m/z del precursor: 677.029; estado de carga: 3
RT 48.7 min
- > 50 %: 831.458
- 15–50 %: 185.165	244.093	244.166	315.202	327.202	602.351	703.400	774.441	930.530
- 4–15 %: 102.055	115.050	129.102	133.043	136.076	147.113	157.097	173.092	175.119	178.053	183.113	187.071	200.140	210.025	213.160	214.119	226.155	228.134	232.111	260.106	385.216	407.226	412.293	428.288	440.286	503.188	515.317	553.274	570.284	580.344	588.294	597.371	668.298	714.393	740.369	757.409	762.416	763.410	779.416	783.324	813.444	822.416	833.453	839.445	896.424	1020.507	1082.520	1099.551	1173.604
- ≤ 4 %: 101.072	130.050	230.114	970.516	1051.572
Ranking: {"IVNLR[Deamidated]C[Carbamidomethyl]VGGEVGATSSLAPK": 0.90}
Modifications: citrullination on R5 and carbamidomethylation on C6 | Theoretical neutral mass: 2028.0674 Da | Explained intensity: 80% | Backbone bonds with an ion: 17 of 19 | Observed mass: 2028.065 Da | Stretches of unproven order: I1-V2
Matched peaks:
* 831.458 = y9
* 244.166 = y2
* 703.400 = y7
* 327.202 = b3
* 602.351 = y6
* 315.202 = y3
* 774.441 = y8
* 244.093 = internal GGE
* 930.530 = y10
* 185.165 = a2
* 102.055 = immonium E
* 1099.551 = b10
* 213.160 = b2
* 440.286 = b4
* 813.444 = y9-18
* 228.134 = internal NL
* 1082.520 = b10-17
* 1173.604 = y13
* 515.317 = y5
* 115.050 = internal GG
* 232.111 = internal C[Carbamidomethyl]V-28
* 129.102 = y1-18
* 226.155 = y2-18
* 597.371 = b5
* 740.369 = b6-17
* 187.071 = internal GE
* 157.097 = internal VG
* 147.113 = y1
* 839.445 = b7-17
* 200.140 = internal NL-28
* 214.119 = internal VN
* 407.226 = y9-18^2+
* 580.344 = b5-17
* 412.293 = a4
* 757.409 = b6
* 133.043 = immonium C(cam)
* 260.106 = internal C[Carbamidomethyl]V
* 173.092 = internal AT
* 428.288 = y4
* 385.216 = internal NLR[Deamidated]
* 230.114 = internal GAT
* 970.516 = b9

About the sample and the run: The peptides result from digestion with trypsin. MS/MS on Q Exactive, fragmentation by HCD.